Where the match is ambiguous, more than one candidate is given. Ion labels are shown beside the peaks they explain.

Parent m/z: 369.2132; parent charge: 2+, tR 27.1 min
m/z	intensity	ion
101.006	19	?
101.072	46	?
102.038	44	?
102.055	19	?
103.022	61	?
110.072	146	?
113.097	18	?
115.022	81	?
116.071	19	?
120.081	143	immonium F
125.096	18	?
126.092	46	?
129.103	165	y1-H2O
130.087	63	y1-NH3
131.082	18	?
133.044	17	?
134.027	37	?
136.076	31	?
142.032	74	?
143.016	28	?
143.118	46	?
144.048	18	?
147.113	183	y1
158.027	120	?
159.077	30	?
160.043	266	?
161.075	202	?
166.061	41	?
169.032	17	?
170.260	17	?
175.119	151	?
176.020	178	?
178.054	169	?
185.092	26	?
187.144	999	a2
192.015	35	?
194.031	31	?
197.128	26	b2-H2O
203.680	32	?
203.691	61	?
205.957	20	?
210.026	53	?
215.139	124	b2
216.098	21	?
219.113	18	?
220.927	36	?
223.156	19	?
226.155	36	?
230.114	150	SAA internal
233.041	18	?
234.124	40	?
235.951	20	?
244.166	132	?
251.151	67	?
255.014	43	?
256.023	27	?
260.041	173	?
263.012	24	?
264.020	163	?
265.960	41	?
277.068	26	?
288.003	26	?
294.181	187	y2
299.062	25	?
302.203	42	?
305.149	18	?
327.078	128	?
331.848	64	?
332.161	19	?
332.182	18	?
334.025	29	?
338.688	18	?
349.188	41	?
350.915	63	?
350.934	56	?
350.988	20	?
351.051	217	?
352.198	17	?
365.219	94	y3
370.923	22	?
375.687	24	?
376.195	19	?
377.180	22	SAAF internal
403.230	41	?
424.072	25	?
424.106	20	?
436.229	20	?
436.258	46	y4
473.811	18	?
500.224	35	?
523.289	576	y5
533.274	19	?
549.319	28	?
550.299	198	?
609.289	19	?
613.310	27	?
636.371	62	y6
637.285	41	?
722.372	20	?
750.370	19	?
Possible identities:
- TLSAAFK 99%
PTMs: none; Formula: C34H56N8O10; Calculated mass: 736.4119 Da; Explained intensity: 38%; Cleavages seen: 6 of 6; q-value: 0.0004; Neutral mass: 736.412 Da

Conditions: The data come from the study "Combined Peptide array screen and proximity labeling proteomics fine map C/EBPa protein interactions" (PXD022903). Taxonomy: Homo sapiens. Enzyme used for proteolysis: trypsin. The fragmentation method was HCD.